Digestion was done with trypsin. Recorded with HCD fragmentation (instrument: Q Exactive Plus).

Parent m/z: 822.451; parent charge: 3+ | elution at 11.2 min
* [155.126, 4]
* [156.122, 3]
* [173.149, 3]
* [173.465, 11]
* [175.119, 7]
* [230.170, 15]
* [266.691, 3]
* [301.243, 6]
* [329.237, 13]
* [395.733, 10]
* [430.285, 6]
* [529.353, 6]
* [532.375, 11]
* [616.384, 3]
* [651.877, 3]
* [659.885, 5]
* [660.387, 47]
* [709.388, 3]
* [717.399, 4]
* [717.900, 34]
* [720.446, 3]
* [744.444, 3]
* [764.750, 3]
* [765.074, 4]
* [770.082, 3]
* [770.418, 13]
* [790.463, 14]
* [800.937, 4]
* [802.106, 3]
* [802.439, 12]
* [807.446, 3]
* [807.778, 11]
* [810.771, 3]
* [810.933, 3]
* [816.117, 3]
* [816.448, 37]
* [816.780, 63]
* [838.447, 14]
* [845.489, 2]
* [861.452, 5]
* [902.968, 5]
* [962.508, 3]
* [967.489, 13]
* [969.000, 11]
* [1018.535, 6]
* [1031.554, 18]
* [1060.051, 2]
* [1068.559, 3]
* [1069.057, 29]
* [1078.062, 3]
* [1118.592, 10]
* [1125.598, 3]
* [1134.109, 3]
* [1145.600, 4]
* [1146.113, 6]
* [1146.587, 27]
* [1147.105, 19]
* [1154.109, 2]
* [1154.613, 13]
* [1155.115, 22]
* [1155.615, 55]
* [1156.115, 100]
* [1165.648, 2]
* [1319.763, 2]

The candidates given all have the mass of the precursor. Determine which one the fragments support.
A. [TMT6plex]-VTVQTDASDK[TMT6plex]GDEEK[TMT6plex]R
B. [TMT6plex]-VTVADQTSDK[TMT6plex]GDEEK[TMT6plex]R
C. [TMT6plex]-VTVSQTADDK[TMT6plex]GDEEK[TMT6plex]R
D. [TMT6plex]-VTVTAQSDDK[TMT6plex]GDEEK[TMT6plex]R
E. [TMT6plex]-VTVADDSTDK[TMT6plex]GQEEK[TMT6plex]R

Choose C, [TMT6plex]-VTVSQTADDK[TMT6plex]GDEEK[TMT6plex]R.

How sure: 99%
Assignments: y1 (175.12) | y2 (532.38) | y2 2+ (266.69) | y4 (790.46) | y4 2+ (395.73) | y6 (962.51) | y7 (1319.76) | y7 2+ (660.39) | y8 2+ (717.90) | y10 2+ (810.93) | y11 2+ (861.45) | y13 2+ (969.00) | y14 2+ (1018.54) | y15 2+ (1069.06) | b1 (329.24) | b2 (430.29) | b3 (529.35) | b4 (616.38) | b5 (744.44) | b6 (845.49) | b8 (1031.55) | b9 (1146.59) | b12 2+ (838.45) | b13 2+ (902.97) | b14 2+ (967.49) | b15 2+ (1146.11) | y7-NH3 2+ (651.88) | y8-NH3 2+ (709.39) | y15-H2O 2+ (1060.05) | a1 (301.24) | a9 (1118.59) | parent-H2O 3+ (816.45) | parent-NH3 3+ (816.78) | intact tag (230.17)